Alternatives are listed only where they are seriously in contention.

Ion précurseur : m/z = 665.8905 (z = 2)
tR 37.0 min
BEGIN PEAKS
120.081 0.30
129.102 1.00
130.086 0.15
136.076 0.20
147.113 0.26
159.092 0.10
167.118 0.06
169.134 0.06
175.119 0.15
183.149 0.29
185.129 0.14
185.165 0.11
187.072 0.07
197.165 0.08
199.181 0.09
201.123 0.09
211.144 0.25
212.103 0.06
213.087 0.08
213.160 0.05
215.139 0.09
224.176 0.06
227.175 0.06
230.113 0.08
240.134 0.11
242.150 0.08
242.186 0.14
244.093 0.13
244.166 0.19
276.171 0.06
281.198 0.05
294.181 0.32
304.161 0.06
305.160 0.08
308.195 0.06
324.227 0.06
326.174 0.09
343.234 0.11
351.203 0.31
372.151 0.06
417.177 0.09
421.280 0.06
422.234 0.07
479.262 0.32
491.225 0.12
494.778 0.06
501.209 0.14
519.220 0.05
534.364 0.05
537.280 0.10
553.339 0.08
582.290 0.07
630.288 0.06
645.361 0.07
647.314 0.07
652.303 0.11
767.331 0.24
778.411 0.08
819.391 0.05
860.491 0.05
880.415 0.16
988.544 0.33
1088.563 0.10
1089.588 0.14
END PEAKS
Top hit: KLTPLDQQLFK
Probability: 0.99
Molecular formula: C62H103N15O17 | Calculated mass: 1329.7656 Da | Explained intensity: 37% | Species: Mus musculus | Termini: one end was not made by the enzyme
Explained peaks: 120.08 imm. F; 129.10 y1-H2O+; 130.09 y1-NH3+; 147.11 y1+; 224.18 b2-H2O+; 242.19 b2+; 276.17 y2-H2O+; 294.18 y2+; 343.23 b3+; 372.15 internal DQQ; 494.78 y8++; 582.29 internal PLDQQ; 778.41 y6+; 988.54 y8+; 1089.59 y9+

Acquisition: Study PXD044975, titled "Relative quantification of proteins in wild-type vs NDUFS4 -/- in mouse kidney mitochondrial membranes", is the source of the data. The sample is from Mus musculus. Recorded for this sample: material: kidney mitochondrial membranes; genotype: wild type; health: healthy; time: age 4-5 weeks. Protease for the digest: trypsin. The fragmentation method was HCD, and the measurements were made on Q Exactive HF.